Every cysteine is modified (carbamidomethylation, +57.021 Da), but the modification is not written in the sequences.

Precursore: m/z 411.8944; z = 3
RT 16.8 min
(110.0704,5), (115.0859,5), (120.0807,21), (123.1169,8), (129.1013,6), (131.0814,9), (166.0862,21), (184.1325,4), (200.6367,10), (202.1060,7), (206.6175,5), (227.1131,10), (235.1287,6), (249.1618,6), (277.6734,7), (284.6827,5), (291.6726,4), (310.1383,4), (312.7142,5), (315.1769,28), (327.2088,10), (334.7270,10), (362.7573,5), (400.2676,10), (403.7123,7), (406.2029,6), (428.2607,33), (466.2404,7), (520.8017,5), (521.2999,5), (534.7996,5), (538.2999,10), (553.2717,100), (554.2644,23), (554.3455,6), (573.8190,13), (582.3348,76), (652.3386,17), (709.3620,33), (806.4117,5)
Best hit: SARLPGVSRSGF (prob. 99%)
Modifications: none | Monoisotopic mass: 1232.6626 Da | Explained intensity: 72% | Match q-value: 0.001 | Precursor neutral mass: 1232.661 Da | Cleavage: one end was not made by the enzyme
Peak annotations: y1 at 166.0862, y3 at 310.1383, y4 at 466.2404, y5 at 553.2717, y6 at 652.3386, y7 at 709.3620, y8 at 806.4117, y8++ at 403.7123, y10++ at 538.2999, y11++ at 573.8190, b3 at 315.1769, b4 at 428.2607, b6 at 582.3348, b6++ at 291.6726, b11++ at 534.7996, a2 at 131.0814, a4 at 400.2676, imm(F) at 120.0807

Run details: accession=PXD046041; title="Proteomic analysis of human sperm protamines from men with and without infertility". The specimen is from Homo sapiens. The study assesses protamine isoforms and post-translational modifications in human sperm to find how they differ in infertile men with reduced sperm motility or low sperm count. Sperm from fertile normozoospermic men, infertile asthenozoospermic men and infertile oligoasthenoteratozoospermic men were analysed by top-down and bottom-up LC-MS. These bottom-up runs digest gel-isolated protamine bands with trypsin, chymotrypsin or elastase. Recorded for this sample: material: sperm; extract: acid-extracted protamines, gel bands of protamine 1 and 2. The peptides result from digestion with chymotrypsin. Acquisition was done on Orbitrap Fusion Lumos.